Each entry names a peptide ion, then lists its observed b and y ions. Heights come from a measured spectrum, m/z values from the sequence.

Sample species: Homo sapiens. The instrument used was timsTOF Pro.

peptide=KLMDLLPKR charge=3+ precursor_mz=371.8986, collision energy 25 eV
303.214   38 "y2"
373.227   31 "b3"
400.267   100 "y3"
488.254   45 "b4"
513.351   55 "y4"
601.338   13 "b5"
626.435   35 "y5"
741.462   29 "y6"
872.502   26 "y7"

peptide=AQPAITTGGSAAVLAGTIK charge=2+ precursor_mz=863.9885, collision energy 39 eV
361.245   47 "y3"
368.193   100 "b4"
418.266   76 "y4"
481.277   43 "b5"
489.303   45 "y5"
582.325   41 "b6"
602.387   72 "y6"
683.372   51 "b7"
701.456   36 "y7"
740.394   92 "b8"
772.493   38 "y8"
797.415   67 "b9"
843.530   33 "y9"
884.447   55 "b10"
930.562   33 "y10"
987.583   61 "y11"
1044.605   26 "y12"
1125.590   42 "b13"
1145.652   16 "y13"
1246.700   36 "y14"
1359.784   28 "y15"

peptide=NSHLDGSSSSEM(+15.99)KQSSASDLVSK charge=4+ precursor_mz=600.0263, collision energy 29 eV
234.145   61 "y2"
333.213   65 "y3"
339.141   54 "b3"
399.672   52 "b8++"
446.297   44 "y4"
452.225   41 "b4"
561.324   45 "y5"
567.252   100 "b5"
624.274   37 "b6"
648.356   70 "y6"
711.306   49 "b7"
719.393   64 "y7"
752.820   62 "b14++"
756.864   81 "y14++"
798.338   37 "b8"
800.380   52 "y15++"
806.425   81 "y8"
885.370   25 "b9"
893.457   57 "y9"
972.402   31 "b10"
1021.516   15 "y10"

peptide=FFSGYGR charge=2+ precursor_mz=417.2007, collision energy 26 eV
232.140   7 "y2"
295.144   14 "b2"
382.176   11 "b3"
395.204   4 "y3"
452.225   24 "y4"
539.257   100 "y5"
686.326   14 "y6"

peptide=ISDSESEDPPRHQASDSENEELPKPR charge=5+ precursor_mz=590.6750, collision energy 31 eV
272.172   91 "y2"
400.267   52 "y3"
403.182   70 "b4"
497.319   100 "y4"
599.807   46 "y10++"
610.404   41 "y5"
736.355   70 "y13++"
739.446   75 "y6"
863.326   33 "b8"
868.489   57 "y7"
982.532   51 "y8"
995.490   58 "y17++"
1198.606   24 "y10"

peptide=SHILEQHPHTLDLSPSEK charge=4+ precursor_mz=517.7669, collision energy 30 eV
225.098   39 "b2"
276.155   27 "y2"
338.182   58 "b3"
363.187   69 "y3"
451.266   51 "b4"
460.240   100 "y4"
547.272   39 "y5"
563.791   55 "y10++"
612.317   46 "y11++"
704.852   27 "b12++"
708.367   8 "b6"
775.383   40 "y7"
845.426   32 "b7"
989.515   16 "y9"
1126.574   11 "y10"

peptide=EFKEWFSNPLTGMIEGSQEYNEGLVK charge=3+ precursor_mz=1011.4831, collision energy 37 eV
246.181   54 "y2"
405.213   10 "b3"
416.287   15 "y4"
534.256   39 "b4"
540.272   94 "y9++"
545.329   25 "y5"
583.269   58 "b9++"
583.788   74 "y10++"
639.811   63 "b10++"
659.372   35 "y6"
676.820   79 "y12++"
690.335   70 "b11++"
718.846   57 "b12++"
720.335   7 "b5"
733.362   81 "y13++"
784.366   36 "b13++"
822.436   31 "y7"
827.393   21 "y15++"
840.908   83 "b14++"
867.404   31 "b6"
877.917   42 "y16++"
905.429   36 "b15++"
933.940   43 "b16++"
934.459   35 "y17++"
951.478   48 "y8"
954.436   31 "b7"
977.456   35 "b17++"
982.985   100 "y18++"
1041.485   23 "b18++"
1068.479   20 "b8"
1079.537   29 "y9"
1083.523   51 "y20++"
1106.007   31 "b19++"
1157.057   27 "y21++"
1165.531   26 "b9"
1166.569   18 "y10"
1187.538   48 "b20++"
1223.590   33 "y11"
1244.560   32 "b21++"
1278.615   15 "b10"
1309.081   47 "b22++"
1352.633   55 "y12"
1379.663   61 "b11"
1436.684   12 "b12"
1443.668   27 "b25++"
1465.717   20 "y13"
1653.779   13 "y15"
1680.809   25 "b14"

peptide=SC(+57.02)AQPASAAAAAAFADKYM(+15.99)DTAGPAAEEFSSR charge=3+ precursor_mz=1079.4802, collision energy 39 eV
248.070   46 "b2"
319.107   39 "b3"
447.166   78 "b4"
544.218   58 "b5"
615.255   52 "b6"
702.288   63 "b7"
1050.485   47 "y10"
1311.593   50 "y26++"
1459.667   100 "y29++"

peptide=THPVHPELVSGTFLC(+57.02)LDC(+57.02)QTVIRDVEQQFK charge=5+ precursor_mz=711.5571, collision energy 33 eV
239.114   83 "b2"
340.174   72 "y5++"
422.240   29 "y3"
435.235   61 "b4"
456.240   35 "b8++"
505.775   62 "b9++"
549.291   64 "b10++"
572.294   70 "b5"
628.325   88 "b12++"
631.349   67 "y10++"
669.347   60 "b6"
679.341   56 "y5"
681.872   100 "y11++"
701.859   59 "b13++"
798.389   73 "b7"
825.917   91 "y13++"
883.431   65 "y14++"
939.973   71 "y15++"
1010.542   39 "b9"
1019.988   72 "y16++"
1076.530   66 "y17++"
1162.621   16 "y9"

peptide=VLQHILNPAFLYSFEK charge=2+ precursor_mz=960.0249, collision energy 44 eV
341.218   84 "b3"
423.224   34 "y3"
478.277   95 "b4"
510.256   57 "y4"
591.361   51 "b5"
673.319   61 "y5"
704.445   53 "b6"
818.488   40 "b7"
986.578   17 "b9"
1101.562   79 "y9"
1133.647   57 "b10"
1215.604   30 "y10"
1246.731   100 "b11"
1328.688   16 "y11"